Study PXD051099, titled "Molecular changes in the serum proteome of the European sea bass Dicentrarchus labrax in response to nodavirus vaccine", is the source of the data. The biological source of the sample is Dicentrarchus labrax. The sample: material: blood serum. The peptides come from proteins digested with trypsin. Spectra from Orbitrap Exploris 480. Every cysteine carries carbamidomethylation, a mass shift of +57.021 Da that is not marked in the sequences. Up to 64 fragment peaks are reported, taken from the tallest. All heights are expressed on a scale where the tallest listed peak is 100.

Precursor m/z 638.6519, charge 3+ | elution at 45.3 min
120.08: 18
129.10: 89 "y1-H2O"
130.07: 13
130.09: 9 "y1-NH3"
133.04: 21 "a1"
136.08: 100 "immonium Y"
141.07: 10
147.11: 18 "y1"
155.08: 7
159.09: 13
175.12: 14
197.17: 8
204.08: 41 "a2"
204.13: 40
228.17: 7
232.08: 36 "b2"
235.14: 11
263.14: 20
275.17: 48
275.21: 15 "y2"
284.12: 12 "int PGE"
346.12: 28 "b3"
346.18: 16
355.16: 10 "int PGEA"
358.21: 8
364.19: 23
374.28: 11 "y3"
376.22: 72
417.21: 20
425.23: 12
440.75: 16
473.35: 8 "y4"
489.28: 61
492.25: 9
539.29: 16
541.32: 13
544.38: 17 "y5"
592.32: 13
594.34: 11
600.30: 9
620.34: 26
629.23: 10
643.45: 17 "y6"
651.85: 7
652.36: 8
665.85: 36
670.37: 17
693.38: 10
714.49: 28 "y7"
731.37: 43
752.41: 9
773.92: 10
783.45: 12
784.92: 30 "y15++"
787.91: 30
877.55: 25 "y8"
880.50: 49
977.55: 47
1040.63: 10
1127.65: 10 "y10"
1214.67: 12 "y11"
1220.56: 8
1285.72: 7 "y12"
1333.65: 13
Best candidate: CANPGEASSYYAVAVVKK
Match probability: 0.99
Not ruled out: none in contention
Molecular formula: C84H132N22O27S; Theoretical neutral mass: 1912.9353 Da; Precursor mass error: -0.7 ppm; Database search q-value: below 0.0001; Source protein: Serotransferrin (C3TVB1); Location: 420-437